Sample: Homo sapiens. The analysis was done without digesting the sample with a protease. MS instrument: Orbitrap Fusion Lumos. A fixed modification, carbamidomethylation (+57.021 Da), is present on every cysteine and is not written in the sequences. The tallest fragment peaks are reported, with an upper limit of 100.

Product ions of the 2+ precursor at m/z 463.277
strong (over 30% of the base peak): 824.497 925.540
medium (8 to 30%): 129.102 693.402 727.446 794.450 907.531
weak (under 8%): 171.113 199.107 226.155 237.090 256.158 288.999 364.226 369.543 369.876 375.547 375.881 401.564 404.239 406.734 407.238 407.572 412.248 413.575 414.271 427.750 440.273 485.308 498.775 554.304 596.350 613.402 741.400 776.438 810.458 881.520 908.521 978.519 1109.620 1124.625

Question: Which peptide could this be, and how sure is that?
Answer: TPNKAGPKL (confidence 99%)

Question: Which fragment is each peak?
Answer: 925.540 = prec, 824.497 = y8, 794.450 = b8, 727.446 = y7, 171.113 = a2, 613.402 = y6, 199.107 = b2, 485.308 = y5, 776.438 = b8-H2O, 414.271 = y4, 364.226 = y7++, 404.239 = y8-NH3++

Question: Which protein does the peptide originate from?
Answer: G patch domain-containing protein 8 (GPATCH8, Q9UKJ3), residues 1115 to 1123.